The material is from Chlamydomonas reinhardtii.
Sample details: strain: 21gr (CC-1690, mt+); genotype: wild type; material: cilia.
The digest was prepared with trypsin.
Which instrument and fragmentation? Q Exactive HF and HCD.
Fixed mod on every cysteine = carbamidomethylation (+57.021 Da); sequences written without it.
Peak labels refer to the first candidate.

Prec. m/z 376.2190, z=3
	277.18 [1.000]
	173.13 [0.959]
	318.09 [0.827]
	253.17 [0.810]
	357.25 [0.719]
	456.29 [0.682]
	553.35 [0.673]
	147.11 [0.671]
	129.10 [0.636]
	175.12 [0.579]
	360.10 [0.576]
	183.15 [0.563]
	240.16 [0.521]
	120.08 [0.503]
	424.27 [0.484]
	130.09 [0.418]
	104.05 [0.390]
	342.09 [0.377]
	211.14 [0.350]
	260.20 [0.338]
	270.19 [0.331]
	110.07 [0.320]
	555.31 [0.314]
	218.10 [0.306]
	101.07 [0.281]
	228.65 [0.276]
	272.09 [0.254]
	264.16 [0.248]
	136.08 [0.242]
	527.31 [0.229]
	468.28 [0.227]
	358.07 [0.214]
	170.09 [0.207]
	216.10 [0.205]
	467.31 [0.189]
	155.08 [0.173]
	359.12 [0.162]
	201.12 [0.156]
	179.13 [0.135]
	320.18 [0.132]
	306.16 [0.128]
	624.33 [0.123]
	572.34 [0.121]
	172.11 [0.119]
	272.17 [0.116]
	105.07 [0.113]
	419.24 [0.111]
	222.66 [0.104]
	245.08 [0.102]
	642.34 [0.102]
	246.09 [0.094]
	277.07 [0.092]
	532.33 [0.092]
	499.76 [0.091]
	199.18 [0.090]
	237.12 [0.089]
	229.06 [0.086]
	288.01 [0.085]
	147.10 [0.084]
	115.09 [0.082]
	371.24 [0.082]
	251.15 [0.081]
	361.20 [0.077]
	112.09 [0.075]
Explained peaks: y1 = 147.11, y2 = 260.20, y3 = 357.25, y3++ = 179.13, y5 = 572.34, b2 = 270.19, b4 = 424.27, b5 = 555.31, b6 = 642.34, y1-H2O = 129.10, y1-NH3 = 130.09, y4-NH3 = 468.28, b2-NH3 = 253.17, b3-H2O++ = 175.12, b6-H2O = 624.33, a5 = 527.31, imm Q = 101.07, imm M = 104.05, imm R-NH3 = 112.09
First choice: LRPGMSQPLK (99%)
Monoisotopic mass: 1125.6328 Da
Precursor error: +2.1 ppm
Explained intensity: 37%
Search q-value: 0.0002
Measured neutral mass: 1125.635 Da